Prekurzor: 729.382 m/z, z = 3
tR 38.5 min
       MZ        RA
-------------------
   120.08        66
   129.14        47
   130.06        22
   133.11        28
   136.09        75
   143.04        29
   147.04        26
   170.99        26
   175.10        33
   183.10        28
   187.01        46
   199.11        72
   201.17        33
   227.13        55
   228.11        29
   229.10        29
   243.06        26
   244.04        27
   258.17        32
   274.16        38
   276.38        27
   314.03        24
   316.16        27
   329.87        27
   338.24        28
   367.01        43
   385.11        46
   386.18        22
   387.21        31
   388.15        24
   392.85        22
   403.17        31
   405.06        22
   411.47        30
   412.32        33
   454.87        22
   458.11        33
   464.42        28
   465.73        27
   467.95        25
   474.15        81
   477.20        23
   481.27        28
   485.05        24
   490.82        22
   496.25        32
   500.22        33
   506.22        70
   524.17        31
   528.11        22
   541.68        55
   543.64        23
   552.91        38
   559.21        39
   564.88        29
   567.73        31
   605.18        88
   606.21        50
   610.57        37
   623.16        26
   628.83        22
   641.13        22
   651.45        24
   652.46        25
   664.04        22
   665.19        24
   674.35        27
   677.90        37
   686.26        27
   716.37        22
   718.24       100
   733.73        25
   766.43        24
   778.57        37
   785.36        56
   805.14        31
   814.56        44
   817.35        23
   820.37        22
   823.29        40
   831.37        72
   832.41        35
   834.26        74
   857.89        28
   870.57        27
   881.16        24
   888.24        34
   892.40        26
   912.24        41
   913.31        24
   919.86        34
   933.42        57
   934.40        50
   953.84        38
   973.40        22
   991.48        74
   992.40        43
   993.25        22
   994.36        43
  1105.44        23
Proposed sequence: EALANNDLAVAIC(cam)LLMAQQK, probability 99%
Modifications: carbamidomethylation on C13
Formula: C93H160N26O30S2
Intensity explained: 25%
Bonds covered: 12 of 19
Protein match: THO complex subunit 2 (tho2, E2QCS8)
Residues: 792-811
Protein's organism: Drosophila melanogaster
Measured neutral mass: 2185.124 Da
Marked peaks: y1 (147.04) | y3 (403.17) | y4 (474.15) | y5 (605.18) | y6 (718.24) | y7 (831.37) | y8 (991.48) | b3 (314.03) | b4 (385.11) | b9 (912.24) | b10²⁺ (506.22) | b11²⁺ (541.68) | y8-H2O (973.40) | b8-H2O (823.29) | b17²⁺ or y16-H2O²⁺ (892.40) | y7 iso1 (832.41) | b9 iso1 (913.31) | y8 iso1 (992.40)

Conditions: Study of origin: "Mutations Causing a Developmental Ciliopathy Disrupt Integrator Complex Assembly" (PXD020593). Species in the dataset: Drosophila melanogaster and Homo sapiens. The study identifies INTS13 germline variants in families with an oral-facial-digital ciliopathy and tests how they affect Integrator complex assembly. These runs are affinity pull-downs from nuclear extracts of S2 cells expressing tagged wild-type INTS13, the two patient-derived INTS13 variants, or INTS15, compared with control pull-downs, to identify co-purifying Integrator subunits. Sample details: strain: S2. The proteins were cleaved with trypsin. The mass spectrometer used for acquisition was Orbitrap Fusion. Fragment masses are of low resolution, good to about 0.5 m/z.